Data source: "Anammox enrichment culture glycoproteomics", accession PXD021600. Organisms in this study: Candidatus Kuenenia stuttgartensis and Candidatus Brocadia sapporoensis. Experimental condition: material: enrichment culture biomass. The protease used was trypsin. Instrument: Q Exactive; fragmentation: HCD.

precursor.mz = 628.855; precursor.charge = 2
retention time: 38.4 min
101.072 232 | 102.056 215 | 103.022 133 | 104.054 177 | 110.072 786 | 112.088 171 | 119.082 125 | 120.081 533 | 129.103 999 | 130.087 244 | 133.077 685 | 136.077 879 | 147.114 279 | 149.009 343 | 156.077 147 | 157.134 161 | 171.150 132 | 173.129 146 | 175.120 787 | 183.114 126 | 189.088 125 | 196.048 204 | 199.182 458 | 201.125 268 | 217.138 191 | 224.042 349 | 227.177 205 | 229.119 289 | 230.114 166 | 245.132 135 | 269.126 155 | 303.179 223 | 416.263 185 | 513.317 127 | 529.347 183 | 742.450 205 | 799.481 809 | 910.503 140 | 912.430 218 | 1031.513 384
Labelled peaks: 175.120 [y_1]; 303.179 [y_2]; 416.263 [y_3]; 529.347 [y_4]; 799.481 [y_7]; 229.119 [b_2]; 201.125 [a_2]; 101.072 [imm(Q)]; 112.088 [imm(R-NH3)]
Hits:
  LDTQGGK[Formyl]IIQR [90%]
Mods: formylation on K7
Molecular formula: C53H93N17O18
Theoretical neutral mass: 1255.6884 Da
Protein's organism: Kuenenia stuttgartiensis